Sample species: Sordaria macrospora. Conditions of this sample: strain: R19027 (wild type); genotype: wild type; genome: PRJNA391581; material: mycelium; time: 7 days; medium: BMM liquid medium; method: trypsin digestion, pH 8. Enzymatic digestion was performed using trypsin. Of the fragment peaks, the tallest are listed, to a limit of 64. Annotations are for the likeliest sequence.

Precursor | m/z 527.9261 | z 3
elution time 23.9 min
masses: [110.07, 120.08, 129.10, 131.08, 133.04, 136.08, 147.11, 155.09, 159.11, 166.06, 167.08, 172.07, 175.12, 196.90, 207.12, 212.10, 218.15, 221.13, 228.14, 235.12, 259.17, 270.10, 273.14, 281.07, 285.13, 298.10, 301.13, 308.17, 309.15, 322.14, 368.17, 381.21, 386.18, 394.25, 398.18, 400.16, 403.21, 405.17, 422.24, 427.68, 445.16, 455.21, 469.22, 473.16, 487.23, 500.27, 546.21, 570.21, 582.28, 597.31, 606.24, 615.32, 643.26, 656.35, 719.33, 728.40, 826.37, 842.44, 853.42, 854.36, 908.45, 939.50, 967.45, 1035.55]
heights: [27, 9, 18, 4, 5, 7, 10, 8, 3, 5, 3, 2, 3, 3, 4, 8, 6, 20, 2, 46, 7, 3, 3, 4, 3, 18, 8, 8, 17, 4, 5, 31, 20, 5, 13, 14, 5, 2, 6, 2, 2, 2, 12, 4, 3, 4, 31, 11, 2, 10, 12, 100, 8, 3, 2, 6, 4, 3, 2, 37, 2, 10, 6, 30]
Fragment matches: [(120.08, "immonium F"), (129.10, "y1-H2O"), (133.04, "immonium C(cam)"), (136.08, "immonium Y"), (147.11, "y1"), (207.12, "internal PH-CO"), (212.10, "internal PN"), (218.15, "y2"), (221.13, "a2"), (228.14, "internal NI"), (235.12, "internal PH"), (270.10, "internal HC[+57.0215]-CO"), (273.14, "internal HY-CO"), (285.13, "internal FH"), (298.10, "internal HC[+57.0215]"), (301.13, "internal HY"), (308.17, "y5(2+)"), (309.15, "internal PPN"), (322.14, "b5(2+)"), (368.17, "b3-H2O"), (381.21, "y3"), (386.18, "b3"), (398.18, "internal PHY"), (422.24, "internal PPNI"), (427.68, "b7(2+)"), (445.16, "internal FHC[+57.0215]"), (546.21, "b4"), (615.32, "y5"), (643.26, "b5"), (656.35, "internal PPNIPH"), (728.40, "y6"), (826.37, "a7"), (842.44, "y7"), (854.36, "b7"), (939.50, "y8"), (967.45, "b8")]
Top candidate: TFHC[+57.0215]PPNIPHYAK
P(correct): 99%
Modified residues: carbamidomethylation on C4; Formula: C73H104N20O18S; Monoisotopic mass: 1580.7558 Da; Precursor mass error: +0.4 ppm; Explained intensity: 72%; Cleavages seen: 9 of 12; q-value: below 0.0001; From protein: Methionine aminopeptidase (SMACR_05865, A0A8S8ZI59); Location: 286-298; Protein's organism: Sordaria macrospora; Residues the ladder does not order: T1-H3, P9-H10